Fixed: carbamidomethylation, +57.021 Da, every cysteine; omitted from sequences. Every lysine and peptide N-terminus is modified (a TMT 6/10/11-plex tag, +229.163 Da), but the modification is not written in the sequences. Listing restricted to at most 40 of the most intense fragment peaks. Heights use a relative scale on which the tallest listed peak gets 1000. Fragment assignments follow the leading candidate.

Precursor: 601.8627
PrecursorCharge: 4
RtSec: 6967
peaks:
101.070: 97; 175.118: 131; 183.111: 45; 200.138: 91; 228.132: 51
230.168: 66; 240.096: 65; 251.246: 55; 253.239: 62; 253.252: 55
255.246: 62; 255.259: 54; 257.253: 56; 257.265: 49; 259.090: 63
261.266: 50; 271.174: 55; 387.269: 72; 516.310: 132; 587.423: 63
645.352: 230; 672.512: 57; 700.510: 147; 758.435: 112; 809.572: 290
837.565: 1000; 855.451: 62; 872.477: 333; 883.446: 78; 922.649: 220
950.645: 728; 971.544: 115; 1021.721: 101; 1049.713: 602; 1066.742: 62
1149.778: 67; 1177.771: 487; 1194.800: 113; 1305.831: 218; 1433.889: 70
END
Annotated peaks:
101.07 → immonium Q
175.12 → y1
200.14 → internal-VQ-CO
228.13 → internal-VQ
230.17 → cleaved tag
259.09 → internal-EE
271.17 → y2-NH3
387.27 → y3
516.31 → y4
587.42 → b1
645.35 → y5
672.51 → a2
700.51 → b2
758.44 → y6
809.57 → a3
837.57 → b3
855.45 → y7-NH3
872.48 → y7
922.65 → a4
950.65 → b4
971.54 → y8
1021.72 → a5
1049.71 → b5
1149.78 → a6
1177.77 → b6
1305.83 → b7
1433.89 → b8
Sequences that fit: {"KLHLVQQQVNIEEVIR": "firm, 99%"}
PTMs: only the fixed ones | Precursor mass error: -6.3 ppm | Cleavages seen: 14 of 15 | Measured neutral mass: 2403.422 Da | Residues the ladder does not order: V14-I15

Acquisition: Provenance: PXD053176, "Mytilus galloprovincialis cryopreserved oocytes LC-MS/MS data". Organism of origin: Mytilus galloprovincialis. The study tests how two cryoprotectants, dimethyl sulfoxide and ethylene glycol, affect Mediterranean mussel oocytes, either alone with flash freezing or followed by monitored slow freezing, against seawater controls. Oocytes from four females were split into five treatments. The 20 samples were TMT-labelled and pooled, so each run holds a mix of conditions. Sample conditions: material: oocytes; multiplexed conditions: seawater control, DMSO 1.5 M, ethylene glycol 1.5 M, each cryoprotectant with flash freezing or monitored slow freezing; fraction: 7. The protease used was trypsin. Tandem mass spectra were obtained on LTQ Orbitrap Elite.